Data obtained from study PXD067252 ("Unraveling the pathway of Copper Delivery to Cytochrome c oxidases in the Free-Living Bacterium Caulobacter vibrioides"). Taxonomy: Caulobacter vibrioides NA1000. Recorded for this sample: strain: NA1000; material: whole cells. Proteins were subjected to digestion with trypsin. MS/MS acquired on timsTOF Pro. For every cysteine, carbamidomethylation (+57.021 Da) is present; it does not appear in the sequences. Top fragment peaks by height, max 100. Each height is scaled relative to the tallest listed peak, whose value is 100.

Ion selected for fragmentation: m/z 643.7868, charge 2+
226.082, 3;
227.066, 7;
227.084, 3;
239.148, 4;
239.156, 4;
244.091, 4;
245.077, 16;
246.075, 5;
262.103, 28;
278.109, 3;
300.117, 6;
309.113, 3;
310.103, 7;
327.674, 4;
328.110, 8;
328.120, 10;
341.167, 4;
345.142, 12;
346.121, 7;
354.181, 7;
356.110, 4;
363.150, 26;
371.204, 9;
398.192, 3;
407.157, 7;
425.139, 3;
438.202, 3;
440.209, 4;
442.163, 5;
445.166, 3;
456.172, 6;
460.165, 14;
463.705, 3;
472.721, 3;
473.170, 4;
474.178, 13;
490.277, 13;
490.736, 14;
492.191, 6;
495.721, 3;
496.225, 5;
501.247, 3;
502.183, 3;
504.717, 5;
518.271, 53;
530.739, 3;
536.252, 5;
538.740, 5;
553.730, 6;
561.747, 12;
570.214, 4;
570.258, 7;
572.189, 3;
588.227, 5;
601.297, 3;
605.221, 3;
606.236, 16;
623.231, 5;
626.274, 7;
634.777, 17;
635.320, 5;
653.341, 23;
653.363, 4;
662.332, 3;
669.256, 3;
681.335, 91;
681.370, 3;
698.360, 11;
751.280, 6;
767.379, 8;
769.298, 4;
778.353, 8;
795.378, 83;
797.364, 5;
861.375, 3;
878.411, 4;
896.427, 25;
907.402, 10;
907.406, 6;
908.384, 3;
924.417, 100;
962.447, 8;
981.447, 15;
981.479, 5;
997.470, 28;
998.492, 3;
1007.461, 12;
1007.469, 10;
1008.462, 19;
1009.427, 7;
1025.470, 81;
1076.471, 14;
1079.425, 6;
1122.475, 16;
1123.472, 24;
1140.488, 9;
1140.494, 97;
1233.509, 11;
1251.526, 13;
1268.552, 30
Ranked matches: {"VRDFYNETDQ": 0.99}
Modified residues: none; Mass error: +1.2 ppm; Share of listed intensity explained: 70%; Backbone bonds with an ion: 7 of 9; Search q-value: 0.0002; Species: Caulobacter vibrioides; Measured neutral mass: 1285.559 Da; Peptide ends: one end was not made by the enzyme; Order not shown by the fragments: V1-D3
Matched peaks: b7 (924.42), b9 (1140.49), b5 (681.34), b6 (795.38), b8 (1025.47), b4 (518.27), a8 (997.47), y2 (262.10), y3 (363.15), a7 (896.43), b9-NH3 (1123.47), a5 (653.34), precursor-H2O^2 (634.78), y5 (606.24), b9-H2O (1122.48), y2-NH3 (245.08), int(NETD) (460.17), a4 (490.28), y4-H2O (474.18), b8-H2O (1007.46), y3-H2O (345.14), b9-H2O^2 (561.75), b7-NH3 (907.40), b3 (371.20), a6 (767.38), b6-NH3 (778.35), y3-NH3 (346.12), int(YNE) (407.16), b3-NH3 (354.18), y6-H2O (751.28), y4 (492.19), y5-H2O (588.23), b5^2 (341.17), b2-NH3 (239.15), y2-H2O (244.09), y6 (769.30), b6^2 (398.19), b4-NH3 (501.25)